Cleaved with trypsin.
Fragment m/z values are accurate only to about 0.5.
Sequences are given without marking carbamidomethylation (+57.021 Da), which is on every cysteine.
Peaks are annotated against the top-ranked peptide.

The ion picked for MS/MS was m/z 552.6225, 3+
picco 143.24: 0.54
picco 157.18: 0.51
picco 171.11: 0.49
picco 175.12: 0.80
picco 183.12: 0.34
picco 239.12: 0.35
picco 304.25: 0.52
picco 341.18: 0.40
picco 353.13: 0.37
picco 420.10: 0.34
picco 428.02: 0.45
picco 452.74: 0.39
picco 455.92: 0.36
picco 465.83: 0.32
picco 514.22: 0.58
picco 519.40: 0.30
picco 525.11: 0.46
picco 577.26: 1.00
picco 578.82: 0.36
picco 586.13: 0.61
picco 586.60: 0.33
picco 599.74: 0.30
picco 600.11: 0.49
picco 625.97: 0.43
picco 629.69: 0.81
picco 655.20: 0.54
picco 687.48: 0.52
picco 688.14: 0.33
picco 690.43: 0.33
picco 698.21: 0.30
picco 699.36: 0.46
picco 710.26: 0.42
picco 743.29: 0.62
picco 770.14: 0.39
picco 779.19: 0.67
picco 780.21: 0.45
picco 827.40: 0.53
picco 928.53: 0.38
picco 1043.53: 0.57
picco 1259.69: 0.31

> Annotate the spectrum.
y1 +R (175.12); y2 +E (304.25); y4 +CL (577.26); y5 +I (690.43); y6 +H (827.40); y7 +T (928.53); y8 +D (1043.53); y9 2+ +K (586.13); y10 2+ +S (629.69); y12 2+ +LN (743.29); y13 2+ +A (779.19); b2 +VA (171.11)

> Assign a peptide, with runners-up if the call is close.
VALNSKDTHICLER
Match confidence: high, 99%

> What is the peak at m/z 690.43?
For m/z 690.43, the assignment is y5: the last 5 residues (ICLER), charge 1+.